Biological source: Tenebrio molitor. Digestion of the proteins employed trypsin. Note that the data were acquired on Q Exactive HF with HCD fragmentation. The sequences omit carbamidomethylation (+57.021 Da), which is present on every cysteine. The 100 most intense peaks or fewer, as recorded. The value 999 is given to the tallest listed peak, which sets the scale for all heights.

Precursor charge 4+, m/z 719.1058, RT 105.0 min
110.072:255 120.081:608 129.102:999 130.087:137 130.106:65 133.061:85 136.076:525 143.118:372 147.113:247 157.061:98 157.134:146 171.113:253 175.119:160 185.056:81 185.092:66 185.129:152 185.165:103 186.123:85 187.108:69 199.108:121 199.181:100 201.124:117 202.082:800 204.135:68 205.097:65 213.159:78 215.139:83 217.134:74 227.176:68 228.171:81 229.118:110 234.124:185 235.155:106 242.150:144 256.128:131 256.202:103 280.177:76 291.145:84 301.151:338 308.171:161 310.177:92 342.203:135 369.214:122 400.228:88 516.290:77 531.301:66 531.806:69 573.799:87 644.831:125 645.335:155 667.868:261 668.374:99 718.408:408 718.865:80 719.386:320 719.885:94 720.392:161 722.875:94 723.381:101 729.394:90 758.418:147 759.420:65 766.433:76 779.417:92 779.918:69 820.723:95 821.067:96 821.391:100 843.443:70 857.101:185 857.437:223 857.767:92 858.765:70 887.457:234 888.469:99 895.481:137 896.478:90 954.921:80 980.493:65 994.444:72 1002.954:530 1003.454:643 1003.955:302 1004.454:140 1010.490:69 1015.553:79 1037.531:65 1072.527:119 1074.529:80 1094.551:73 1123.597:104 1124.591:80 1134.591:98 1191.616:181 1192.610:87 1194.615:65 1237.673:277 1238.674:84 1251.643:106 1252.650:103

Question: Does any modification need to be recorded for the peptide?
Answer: No.

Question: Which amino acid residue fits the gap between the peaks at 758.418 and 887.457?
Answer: They sit 129.039 apart, and that matches glutamate (E) (residue mass 129.043).

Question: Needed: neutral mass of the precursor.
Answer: Mass (neutral) 2872.394 Da, computed as (m/z − 1.00728) × 4.

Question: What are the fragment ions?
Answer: 175.119 = y1 | 516.290 = y4 | 645.335 = y5 | 758.418 = y6 | 887.457 = y7 | 1015.553 = y8 | 573.799 = y9++ | 1002.954 = y16++ | 820.723 = y20+++ | 202.082 = b2 | 301.151 = b3 | 994.444 = y16-NH3++ | 185.056 = b2-NH3 | 342.203 = internal ILD | 759.420 = y6 M+1 | 888.469 = y7 M+1 | 1003.454 = y16++ M+1 | 1003.955 = y16++ M+2 | 1004.454 = y16++ M+3

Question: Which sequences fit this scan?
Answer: SNVILDVKPWDDETDMKELENQVR, 99%

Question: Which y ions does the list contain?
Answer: y1, y4, y5, y6, y7, y8, y9, y16 and y20.

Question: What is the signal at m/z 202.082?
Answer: What appears at m/z 202.082 is b2, namely the first 2 residues (SN), charge 1+.